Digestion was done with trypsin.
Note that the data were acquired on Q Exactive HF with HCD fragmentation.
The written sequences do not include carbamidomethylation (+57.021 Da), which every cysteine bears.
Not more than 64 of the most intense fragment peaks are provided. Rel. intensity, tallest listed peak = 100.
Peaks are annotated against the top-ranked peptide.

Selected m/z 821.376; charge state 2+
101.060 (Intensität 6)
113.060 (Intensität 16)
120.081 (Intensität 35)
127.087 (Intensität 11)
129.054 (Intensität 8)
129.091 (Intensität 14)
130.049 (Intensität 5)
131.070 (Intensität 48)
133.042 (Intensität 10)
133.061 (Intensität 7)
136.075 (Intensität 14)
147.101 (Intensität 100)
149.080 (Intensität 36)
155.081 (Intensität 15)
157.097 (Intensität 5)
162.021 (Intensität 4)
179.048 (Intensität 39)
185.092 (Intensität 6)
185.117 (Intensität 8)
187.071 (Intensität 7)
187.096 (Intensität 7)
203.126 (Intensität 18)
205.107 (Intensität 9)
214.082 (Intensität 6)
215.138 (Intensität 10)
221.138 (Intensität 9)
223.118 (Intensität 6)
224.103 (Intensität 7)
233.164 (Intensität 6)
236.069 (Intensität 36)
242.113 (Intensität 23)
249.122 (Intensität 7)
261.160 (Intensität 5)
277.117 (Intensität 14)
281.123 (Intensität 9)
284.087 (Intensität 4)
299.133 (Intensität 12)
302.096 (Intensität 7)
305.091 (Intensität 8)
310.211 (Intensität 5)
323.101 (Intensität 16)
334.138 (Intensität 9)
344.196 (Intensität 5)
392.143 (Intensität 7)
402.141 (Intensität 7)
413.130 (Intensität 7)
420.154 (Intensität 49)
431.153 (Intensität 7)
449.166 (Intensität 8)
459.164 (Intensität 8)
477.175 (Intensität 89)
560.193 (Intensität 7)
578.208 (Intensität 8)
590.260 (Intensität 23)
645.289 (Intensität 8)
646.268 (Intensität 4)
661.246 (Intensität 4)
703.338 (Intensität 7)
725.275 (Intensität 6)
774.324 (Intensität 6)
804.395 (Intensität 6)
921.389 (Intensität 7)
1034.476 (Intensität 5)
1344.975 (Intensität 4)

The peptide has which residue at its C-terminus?
The residue is cysteine (C).

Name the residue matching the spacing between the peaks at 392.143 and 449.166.
The match is glycine (G): gap 57.023, residue mass 57.021.

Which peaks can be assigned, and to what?
179.048 [y(1) +C], 236.069 [y(2) +G], 323.101 [y(3) +S], 420.154 [y(4) +P], 477.175 [y(5) +G], 590.260 [y(6) +L], 703.338 [y(7) +L], 804.395 [y(8) +T], 277.117 [b(2) +FE], 392.143 [b(3) +D], 449.166 [b(4) +G], 578.208 [b(5) +E], 725.275 [b(6) +F], 305.091 [y(3)-H2O], 402.141 [y(4)-H2O], 459.164 [y(5)-H2O], 431.153 [b(4)-H2O], 560.193 [b(5)-H2O], 921.389 [b(8)-H2O], 1034.476 [b(9)-H2O], 249.122 [a(2)], 127.087 [internal GP-CO], 155.081 [internal GP], 157.097 [internal PS-CO], 185.092 [internal PS], 187.071 [internal GE], 215.138 [internal IT], 224.103 [internal GPS-H2O], 233.164 [internal FI-CO], 242.113 [internal GPS], 261.160 [internal FI], 284.087 [internal EDG-H2O], 299.133 [internal GPSG], 302.096 [internal EDG], 334.138 [internal GEF], 120.081 [imm(F)], 133.042 [imm(C(cam))]

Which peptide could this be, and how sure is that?
  FEDGEFITLLGPSGC (firm, 99%)